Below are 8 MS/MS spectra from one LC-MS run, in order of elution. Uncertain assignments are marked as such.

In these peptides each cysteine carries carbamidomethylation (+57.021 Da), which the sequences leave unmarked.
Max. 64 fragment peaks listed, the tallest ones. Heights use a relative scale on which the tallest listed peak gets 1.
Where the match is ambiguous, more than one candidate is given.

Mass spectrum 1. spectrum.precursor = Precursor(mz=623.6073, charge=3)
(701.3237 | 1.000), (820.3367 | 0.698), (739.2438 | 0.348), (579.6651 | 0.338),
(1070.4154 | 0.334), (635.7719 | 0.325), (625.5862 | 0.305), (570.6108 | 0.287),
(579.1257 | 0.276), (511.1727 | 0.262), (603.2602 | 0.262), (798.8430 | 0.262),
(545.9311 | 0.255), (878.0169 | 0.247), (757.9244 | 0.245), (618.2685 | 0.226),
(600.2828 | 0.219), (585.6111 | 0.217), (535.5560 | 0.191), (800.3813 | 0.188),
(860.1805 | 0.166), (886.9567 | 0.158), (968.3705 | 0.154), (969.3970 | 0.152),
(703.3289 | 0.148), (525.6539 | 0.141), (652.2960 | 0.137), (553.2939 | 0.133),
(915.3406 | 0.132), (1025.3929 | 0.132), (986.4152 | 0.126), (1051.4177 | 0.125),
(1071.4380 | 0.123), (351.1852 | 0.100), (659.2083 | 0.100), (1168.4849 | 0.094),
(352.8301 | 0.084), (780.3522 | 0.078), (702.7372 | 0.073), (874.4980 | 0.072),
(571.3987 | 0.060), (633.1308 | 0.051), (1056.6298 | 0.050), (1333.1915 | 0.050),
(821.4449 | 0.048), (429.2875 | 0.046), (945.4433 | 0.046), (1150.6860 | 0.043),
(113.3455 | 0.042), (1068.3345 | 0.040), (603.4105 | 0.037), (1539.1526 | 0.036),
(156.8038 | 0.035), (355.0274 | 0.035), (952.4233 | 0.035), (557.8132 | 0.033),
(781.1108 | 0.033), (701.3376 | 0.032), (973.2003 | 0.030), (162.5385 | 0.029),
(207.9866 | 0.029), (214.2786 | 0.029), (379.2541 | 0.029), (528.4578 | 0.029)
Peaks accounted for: 600.2828 = y4; 701.3237 = y5; 820.3367 = y13²⁺; 553.2939 = b5; 968.3705 = b8; 1168.4849 = b10; 1051.4177 = b9-H2O
Hits:
#1 TKPPEGY[Phospho]DTVTLY[Phospho]PK: 90%

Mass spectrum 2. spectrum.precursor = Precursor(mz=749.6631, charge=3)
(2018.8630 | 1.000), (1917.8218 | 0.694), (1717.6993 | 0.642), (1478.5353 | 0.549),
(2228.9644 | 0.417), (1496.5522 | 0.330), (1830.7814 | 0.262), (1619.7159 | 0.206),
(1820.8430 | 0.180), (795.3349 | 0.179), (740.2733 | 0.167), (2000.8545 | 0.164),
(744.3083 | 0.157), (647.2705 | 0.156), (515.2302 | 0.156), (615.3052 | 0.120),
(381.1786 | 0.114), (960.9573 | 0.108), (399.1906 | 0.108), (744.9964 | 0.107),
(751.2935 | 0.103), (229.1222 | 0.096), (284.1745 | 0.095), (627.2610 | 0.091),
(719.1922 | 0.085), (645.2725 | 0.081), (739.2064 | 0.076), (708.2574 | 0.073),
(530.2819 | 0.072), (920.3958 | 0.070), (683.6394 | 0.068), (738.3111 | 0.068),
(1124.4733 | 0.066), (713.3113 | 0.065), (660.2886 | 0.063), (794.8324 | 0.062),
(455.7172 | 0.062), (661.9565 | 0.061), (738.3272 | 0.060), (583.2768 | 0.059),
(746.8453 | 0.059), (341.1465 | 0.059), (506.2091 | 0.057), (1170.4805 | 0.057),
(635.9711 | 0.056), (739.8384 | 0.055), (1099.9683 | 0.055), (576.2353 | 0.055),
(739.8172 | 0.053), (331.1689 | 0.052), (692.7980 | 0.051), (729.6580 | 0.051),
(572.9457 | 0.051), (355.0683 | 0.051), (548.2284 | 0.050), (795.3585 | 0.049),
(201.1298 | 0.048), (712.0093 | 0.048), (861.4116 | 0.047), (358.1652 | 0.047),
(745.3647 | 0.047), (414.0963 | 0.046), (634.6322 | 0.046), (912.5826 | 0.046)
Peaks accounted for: 1170.4805 = y10; 744.3083 = y13²⁺; 794.8324 = y14²⁺; 1717.6993 = y15; 1830.7814 = y16; 1917.8218 = y17; 2018.8630 = y18; 530.2819 = b5; 1619.7159 = y15-H3PO4; 2000.8545 = y18-H2O; 399.1906 = b4-H2O; 341.1465 = internal-PEN
Hits:
#1 DLTSLETTSEMEAGS[Phospho]PENKK: 85%
#2 other: 15%

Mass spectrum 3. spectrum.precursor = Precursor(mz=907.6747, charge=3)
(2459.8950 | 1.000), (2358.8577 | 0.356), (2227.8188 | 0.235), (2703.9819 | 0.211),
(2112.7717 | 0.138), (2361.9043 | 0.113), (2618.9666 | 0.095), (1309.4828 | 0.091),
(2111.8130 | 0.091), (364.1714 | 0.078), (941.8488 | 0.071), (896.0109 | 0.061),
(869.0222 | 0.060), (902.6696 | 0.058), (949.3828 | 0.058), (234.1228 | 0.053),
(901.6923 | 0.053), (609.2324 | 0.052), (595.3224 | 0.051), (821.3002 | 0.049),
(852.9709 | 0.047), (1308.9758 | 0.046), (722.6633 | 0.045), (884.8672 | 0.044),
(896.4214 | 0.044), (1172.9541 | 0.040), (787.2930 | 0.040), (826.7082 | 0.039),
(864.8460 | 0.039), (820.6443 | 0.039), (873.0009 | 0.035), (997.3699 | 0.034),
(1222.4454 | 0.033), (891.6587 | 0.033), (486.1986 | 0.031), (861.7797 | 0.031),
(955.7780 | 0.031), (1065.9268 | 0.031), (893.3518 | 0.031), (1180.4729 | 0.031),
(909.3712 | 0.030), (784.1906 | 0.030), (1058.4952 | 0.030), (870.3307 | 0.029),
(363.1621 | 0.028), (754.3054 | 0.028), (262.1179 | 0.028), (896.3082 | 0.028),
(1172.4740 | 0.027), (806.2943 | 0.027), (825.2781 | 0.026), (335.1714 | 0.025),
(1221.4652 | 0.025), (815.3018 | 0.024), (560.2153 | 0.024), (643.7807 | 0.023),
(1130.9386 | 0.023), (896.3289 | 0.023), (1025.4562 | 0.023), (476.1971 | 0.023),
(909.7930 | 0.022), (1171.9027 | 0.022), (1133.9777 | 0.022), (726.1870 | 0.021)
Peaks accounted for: 595.3224 = y4; 896.4214 = y7; 1025.4562 = y8; 643.7807 = y10²⁺; 941.8488 = y14²⁺; 2112.7717 = y16; 2227.8188 = y17; 2358.8577 = y18; 2459.8950 = y19; 262.1179 = b2; 363.1621 = b3; 609.2324 = b5; 997.3699 = y15-H2O²⁺; 1130.9386 = y18-H3PO4²⁺; 2361.9043 = y19-H3PO4; 1221.4652 = y19-H2O²⁺; 476.1971 = b4-H2O; 821.3002 = b7-H2O; 234.1228 = a2; 335.1714 = a3
Hits:
#1 NFTMDTESS[Phospho]VY[Phospho]NFEGEDYREK: 45%
#2 NFTMDTES[Phospho]SVY[Phospho]NFEGEDYREK: 35%
#3 other: 20%
The peaks do not settle the modification site.

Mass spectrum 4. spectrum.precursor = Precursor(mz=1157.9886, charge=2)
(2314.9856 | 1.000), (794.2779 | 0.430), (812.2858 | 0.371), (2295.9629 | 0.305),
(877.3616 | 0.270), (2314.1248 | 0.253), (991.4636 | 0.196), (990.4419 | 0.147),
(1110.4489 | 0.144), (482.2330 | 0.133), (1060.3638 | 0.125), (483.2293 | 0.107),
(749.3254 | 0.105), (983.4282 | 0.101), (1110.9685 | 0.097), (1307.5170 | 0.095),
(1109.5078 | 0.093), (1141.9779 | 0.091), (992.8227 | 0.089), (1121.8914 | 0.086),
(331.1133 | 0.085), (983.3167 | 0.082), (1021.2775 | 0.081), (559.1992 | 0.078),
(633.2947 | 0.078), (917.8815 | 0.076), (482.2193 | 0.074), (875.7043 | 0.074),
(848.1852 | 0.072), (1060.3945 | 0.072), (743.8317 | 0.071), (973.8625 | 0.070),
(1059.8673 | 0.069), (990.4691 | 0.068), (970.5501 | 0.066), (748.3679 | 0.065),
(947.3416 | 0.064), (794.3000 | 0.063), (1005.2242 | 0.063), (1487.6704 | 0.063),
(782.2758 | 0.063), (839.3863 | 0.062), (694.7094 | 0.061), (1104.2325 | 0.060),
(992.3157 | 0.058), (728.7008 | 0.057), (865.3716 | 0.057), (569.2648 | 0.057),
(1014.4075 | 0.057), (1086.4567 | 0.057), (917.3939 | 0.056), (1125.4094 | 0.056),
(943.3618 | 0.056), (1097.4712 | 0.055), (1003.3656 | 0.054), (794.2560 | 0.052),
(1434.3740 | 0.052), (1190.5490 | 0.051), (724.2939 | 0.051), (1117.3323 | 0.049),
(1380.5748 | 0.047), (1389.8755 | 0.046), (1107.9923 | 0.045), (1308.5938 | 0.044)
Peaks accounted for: 633.2947 = y5; 877.3616 = y7; 990.4419 = y8; 1190.5490 = y10; 917.3939 = y15²⁺; 482.2193 = b4; 569.2648 = b5; 812.2858 = b6; 1125.4094 = b9; 743.8317 = y13-NH3²⁺; 794.2779 = b6-H2O; 1307.5170 = b11-H2O
Hits:
#1 [Gln->pyro-Glu]-QQIESY[Phospho]PTDSILEDQSDQR: 90%

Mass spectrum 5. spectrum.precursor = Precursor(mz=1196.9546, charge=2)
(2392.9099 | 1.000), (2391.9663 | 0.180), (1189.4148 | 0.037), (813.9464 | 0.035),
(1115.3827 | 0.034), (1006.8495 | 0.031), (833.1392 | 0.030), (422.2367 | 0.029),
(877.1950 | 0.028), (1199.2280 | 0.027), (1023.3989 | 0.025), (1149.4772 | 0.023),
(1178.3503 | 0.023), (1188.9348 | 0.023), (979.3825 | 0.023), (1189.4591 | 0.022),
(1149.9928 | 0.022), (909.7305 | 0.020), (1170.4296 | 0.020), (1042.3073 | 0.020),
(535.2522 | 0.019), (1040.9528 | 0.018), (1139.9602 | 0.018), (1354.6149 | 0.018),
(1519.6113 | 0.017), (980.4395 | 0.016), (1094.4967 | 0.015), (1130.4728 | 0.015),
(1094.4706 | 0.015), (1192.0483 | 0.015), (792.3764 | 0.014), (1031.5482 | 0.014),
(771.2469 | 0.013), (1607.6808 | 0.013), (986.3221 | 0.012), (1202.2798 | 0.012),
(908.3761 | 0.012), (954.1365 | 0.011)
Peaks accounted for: 792.3764 = y7; 980.4395 = y9; 1042.3073 = b9; 771.2469 = b7-NH3; 2392.9099 = prec
Hits:
#1 ENENDGESS[Phospho]VGTNMGWADAMAK: 35%
#2 ENENDGES[Phospho]SVGTNMGWADAMAK: 20%
#3 other: 45%
The peaks do not settle the modification site.

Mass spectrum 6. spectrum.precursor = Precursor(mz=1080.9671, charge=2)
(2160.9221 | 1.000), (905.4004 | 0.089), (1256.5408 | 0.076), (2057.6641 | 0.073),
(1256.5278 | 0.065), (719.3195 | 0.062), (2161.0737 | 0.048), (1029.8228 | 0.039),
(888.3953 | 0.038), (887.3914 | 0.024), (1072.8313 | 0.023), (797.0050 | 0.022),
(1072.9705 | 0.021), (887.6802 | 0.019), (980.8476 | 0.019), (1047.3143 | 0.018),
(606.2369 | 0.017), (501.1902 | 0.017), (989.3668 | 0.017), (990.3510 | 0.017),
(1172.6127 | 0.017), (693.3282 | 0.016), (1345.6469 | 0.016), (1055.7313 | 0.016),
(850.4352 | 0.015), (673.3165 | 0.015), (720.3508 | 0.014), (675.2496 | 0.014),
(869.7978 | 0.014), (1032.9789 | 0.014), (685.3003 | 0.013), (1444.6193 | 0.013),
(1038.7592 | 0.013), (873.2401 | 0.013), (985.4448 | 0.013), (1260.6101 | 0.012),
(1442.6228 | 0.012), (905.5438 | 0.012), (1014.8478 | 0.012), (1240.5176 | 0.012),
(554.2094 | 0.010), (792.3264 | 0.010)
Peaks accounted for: 989.3668 = y8; 1256.5278 = y11; 1442.6228 = y12; 606.2369 = b7; 719.3195 = b8; 905.4004 = b9; 887.3914 = b9-H2O; 2160.9221 = prec
Hits:
#1 SSATSGDIWPGLSAYDNS[Phospho]PR: 40%
#2 SSATSGDIWPGLS[Phospho]AYDNSPR: 10%
#3 SSATSGDIWPGLSAY[Phospho]DNSPR: 5%
#4 other: 45%
The peaks do not settle the modification site.

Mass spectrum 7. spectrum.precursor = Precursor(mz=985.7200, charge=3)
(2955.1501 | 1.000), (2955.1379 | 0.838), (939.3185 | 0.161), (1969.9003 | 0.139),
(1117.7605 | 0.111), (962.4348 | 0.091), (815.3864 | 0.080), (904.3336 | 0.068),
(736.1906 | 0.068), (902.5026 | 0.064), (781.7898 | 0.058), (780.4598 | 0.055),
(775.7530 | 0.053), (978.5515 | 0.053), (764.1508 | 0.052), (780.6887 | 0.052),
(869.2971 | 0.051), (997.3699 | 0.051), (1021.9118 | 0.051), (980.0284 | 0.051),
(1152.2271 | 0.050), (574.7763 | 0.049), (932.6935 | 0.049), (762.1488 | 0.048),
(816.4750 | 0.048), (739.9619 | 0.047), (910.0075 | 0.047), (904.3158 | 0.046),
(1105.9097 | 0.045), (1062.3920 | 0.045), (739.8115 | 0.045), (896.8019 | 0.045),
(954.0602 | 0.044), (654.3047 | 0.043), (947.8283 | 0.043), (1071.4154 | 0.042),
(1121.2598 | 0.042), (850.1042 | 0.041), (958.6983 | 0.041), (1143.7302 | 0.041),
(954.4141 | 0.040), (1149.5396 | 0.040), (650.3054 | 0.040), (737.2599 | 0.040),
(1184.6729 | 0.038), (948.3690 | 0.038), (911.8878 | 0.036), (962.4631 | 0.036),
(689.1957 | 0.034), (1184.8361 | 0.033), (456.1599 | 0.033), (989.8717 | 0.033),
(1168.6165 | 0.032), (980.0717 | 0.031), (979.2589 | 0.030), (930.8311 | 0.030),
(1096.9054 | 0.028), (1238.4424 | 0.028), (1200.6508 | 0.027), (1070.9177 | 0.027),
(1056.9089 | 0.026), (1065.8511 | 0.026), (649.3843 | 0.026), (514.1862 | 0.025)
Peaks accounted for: 962.4348 = y8; 574.7763 = y10²⁺; 904.3158 = b16²⁺; 947.8283 = b17²⁺; 997.3699 = b18²⁺; 1070.9177 = b19²⁺; 939.3185 = b17-NH3²⁺; 948.3690 = b18-H3PO4²⁺; 1021.9118 = b19-H3PO4²⁺; 1062.3920 = b19-NH3²⁺; 980.0284 = prec-NH3³⁺; 2955.1501 = prec; 1071.4154 = b19²⁺ isotope
Hits:
#1 S[Phospho]EDDSAKFDSNEEDSASVFS[Phospho]PSFGLK: 20%
#2 SEDDS[Phospho]AKFDSNEEDSASVFS[Phospho]PSFGLK: 10%
#3 S[Phospho]EDDSAKFDSNEEDSASVFSPS[Phospho]FGLK: 10%
#4 SEDDS[Phospho]AKFDSNEEDSASVFSPS[Phospho]FGLK: 5%
#5 other: 55%
The peaks do not settle the modification site.

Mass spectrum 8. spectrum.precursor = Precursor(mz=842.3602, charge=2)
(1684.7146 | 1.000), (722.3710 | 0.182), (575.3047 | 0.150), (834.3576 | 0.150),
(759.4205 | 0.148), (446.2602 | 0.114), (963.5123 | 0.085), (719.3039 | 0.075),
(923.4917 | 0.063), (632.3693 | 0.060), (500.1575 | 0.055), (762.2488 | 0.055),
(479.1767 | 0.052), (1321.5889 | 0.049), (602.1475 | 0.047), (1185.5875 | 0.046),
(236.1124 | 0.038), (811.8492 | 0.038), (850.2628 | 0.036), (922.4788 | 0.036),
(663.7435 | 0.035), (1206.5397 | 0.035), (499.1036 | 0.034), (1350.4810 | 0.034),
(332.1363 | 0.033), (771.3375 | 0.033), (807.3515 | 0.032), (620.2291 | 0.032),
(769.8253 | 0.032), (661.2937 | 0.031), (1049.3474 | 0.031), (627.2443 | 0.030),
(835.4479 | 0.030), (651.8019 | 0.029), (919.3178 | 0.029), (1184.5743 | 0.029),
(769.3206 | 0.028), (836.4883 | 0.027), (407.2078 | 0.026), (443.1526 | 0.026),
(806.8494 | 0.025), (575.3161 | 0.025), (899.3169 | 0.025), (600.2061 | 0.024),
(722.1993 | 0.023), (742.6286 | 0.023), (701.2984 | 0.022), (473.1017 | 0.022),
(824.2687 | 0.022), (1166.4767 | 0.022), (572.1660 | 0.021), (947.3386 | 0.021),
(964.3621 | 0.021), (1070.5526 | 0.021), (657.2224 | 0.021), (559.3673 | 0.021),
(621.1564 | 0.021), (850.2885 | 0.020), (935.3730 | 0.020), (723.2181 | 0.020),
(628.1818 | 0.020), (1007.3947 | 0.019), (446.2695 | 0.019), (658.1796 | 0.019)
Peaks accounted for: 759.4205 = y6; 922.4788 = y7; 1184.5743 = y9; 771.3375 = y11²⁺; 806.8494 = y12²⁺; 500.1575 = b4; 762.2488 = b6; 1166.4767 = b9; 807.3515 = y12²⁺ isotope
Hits:
#1 AANY[Phospho]DFYQLLEEK: 90%

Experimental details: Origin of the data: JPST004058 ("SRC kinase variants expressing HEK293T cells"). The sample was taken from Homo sapiens. Sample conditions: strain: HEK293T; material: cell lysate; extract: TiO2 phosphopeptide enrichment. Protease for the digest: trypsin.